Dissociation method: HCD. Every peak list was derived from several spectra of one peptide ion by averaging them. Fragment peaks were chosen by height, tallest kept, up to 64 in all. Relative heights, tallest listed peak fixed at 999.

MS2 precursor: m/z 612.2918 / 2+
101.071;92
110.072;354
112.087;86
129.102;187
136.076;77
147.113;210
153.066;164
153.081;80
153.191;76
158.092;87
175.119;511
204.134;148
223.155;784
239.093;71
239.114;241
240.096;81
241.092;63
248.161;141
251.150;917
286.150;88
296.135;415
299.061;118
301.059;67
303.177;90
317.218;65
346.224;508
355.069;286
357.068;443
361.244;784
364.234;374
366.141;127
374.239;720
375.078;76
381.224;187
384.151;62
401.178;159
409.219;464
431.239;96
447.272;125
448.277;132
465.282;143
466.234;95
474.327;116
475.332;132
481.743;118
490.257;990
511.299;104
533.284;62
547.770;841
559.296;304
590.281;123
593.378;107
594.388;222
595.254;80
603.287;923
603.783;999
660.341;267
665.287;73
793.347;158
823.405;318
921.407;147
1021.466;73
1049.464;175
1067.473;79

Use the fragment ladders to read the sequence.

A neutral mass of 1222.569 Da follows from the precursor at m/z 612.2918 with charge 2+.

Starting from water plus a proton (19.018), the y series reads from the C-terminus:
y1 175.119: +156.101 = R
y2 303.177: +128.058 = Q
y3 431.239: +128.062 = Q
y4 559.296: +128.057 = Q
y5 660.341: +101.045 = T
y6 823.405: +163.064 = Y
Final y -> MH+: 400.17 = an unassigned stretch

b series, read from the N-terminus, beginning at a proton (1.007):
b 401.178: +400.171 = an unassigned stretch
b 665.287: +264.109 = a gap, perhaps T + Y
b 793.347: +128.060 = Q
b 921.407: +128.060 = Q
b 1049.464: +128.057 = Q
Difference between MH+ less water and the last b ion: 156.10 = R

That gives [400.171]YTQQQR; these steps do not settle the rest.

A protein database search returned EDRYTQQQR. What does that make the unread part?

400.171 Da is EDR, whose residues add up to 400.171.
The whole peptide comes to 1222.569 Da, against 1222.569 measured.

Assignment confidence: high, 99%
Assigned peaks: 101.07 -> immonium Q; 112.09 -> immonium R-NH3; 136.08 -> immonium Y; 158.09 -> y1-NH3; 175.12 -> y1; 286.15 -> y2-NH3; 303.18 -> y2; 384.15 -> b3-NH3; 401.18 -> b3; 431.24 -> y3; 481.74 -> y7-NH3(2+); 490.26 -> y7(2+); 547.77 -> y8(2+); 559.30 -> y4; 603.29 -> precursor-H2O(2+); 603.78 -> precursor-NH3(2+); 660.34 -> y5; 665.29 -> b5; 793.35 -> b6; 823.41 -> y6; 921.41 -> b7; 1021.47 -> a8; 1049.46 -> b8